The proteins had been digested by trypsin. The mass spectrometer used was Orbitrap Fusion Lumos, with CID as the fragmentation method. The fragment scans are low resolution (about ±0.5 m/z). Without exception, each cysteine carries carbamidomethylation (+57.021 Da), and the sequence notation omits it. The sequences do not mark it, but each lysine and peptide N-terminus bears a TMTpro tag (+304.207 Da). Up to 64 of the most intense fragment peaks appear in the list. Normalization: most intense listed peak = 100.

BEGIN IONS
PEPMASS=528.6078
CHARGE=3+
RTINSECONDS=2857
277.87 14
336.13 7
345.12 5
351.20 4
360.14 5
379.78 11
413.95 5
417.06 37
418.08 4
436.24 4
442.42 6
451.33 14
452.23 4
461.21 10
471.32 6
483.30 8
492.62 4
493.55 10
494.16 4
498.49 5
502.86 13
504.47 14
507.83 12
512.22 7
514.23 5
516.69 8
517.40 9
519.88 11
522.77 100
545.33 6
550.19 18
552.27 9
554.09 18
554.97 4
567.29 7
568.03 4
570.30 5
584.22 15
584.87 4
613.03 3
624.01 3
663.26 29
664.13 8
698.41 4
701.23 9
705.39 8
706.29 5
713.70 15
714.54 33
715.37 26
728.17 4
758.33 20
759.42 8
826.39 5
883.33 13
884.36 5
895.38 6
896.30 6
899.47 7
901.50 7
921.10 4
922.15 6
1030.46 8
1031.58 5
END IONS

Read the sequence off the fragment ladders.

For the precursor at m/z 528.6078 in charge state 3+, the neutral mass is 1582.802 Da.

y fragments, read from the C-terminus, starting with one water and one proton (19.018):
y? 360.14: +341.12 = a gap, left open
y? 417.06: +56.92 = G
y? 554.09: +137.03 = H
y? 701.23: +147.14 = F
y? 758.33: +57.10 = G
Subtracting the last y ion from MH+: 825.48 = a gap, left open

b ions in order from the N-terminus, measured from a proton (1.007):
b1 436.24: +435.23 = M with the terminal +304.21
b2 550.19: +113.95 = N
b3 663.26: +113.07 = L/I
b4 826.39: +163.13 = Y
b5 883.33: +56.94 = G
b6 1030.46: +147.13 = F

The steps fix MNLYGFHG<341.12>, where a mass stands for residues that they leave open. Any L could be I.

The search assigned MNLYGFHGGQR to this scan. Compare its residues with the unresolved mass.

The gap of 341.12 is GQR, calculated 341.181.
Its calculated mass is 1582.800 Da, and the precursor gives 1582.802.

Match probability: 99%
Peak identities:
y5^2 277.87
y6^2 351.20
y3 360.14
y7^2 379.78
y4 417.06
y4 iso1 418.08
b1 436.24
y8^2 461.21
parent-H2O^3 522.77
b2 550.19
y5 554.09
y5 iso1 554.97
b7^2 584.22
b3 663.26
b3 iso1 664.13
y6 701.23
b10^2 705.39
y7 758.33
y7 iso1 759.42
b4 826.39
b5 883.33
b5 iso1 884.36
b6 1030.46
b6 iso1 1031.58